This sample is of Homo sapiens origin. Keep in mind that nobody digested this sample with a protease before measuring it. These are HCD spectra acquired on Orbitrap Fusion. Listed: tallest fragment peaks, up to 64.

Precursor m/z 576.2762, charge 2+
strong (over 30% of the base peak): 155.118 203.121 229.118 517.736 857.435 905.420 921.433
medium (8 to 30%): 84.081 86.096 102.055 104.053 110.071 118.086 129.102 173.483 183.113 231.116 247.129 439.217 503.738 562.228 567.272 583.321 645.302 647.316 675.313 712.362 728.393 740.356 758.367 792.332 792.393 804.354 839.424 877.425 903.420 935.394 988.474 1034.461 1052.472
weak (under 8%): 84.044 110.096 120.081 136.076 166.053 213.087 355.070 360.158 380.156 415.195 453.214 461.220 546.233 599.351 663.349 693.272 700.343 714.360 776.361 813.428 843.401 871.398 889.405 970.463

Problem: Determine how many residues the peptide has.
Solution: The peptide is 9 residues long.

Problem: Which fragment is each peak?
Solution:
immonium E-H2O	84.044
immonium L/I	86.096
immonium E	102.055
immonium M	104.053
y1	118.086
a2	203.121
y2-H2O	229.118
b2	231.116
y2	247.129
b3	360.158
int EER	415.195
b7++	453.214
y7++	461.220
b8++	517.736
int MEER	546.233
int EERM(ox)	562.228
prec-H2O++	567.272
y5-CH4SO	599.351
b5	645.302
y5	663.349
y6-CH4SO	728.393
b6	792.332
y6	792.393
y7-CH4SO	857.435
a7	877.425
y7-H2O	903.420
b7	905.420
y7	921.433
b8-CH4SO	970.463
y8-CH4SO	988.474
b8	1034.461
y8	1052.472

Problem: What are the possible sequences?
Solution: VMEERM(ox)IEV
Confidence in the match: confident

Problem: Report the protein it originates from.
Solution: Ninein (NIN, Q8N4C6), residues 2035 to 2043.

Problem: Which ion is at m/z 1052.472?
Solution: The peak at m/z 1052.472 is assigned to y8, which represents the last 8 residues (MEERMIEV), charge 1+.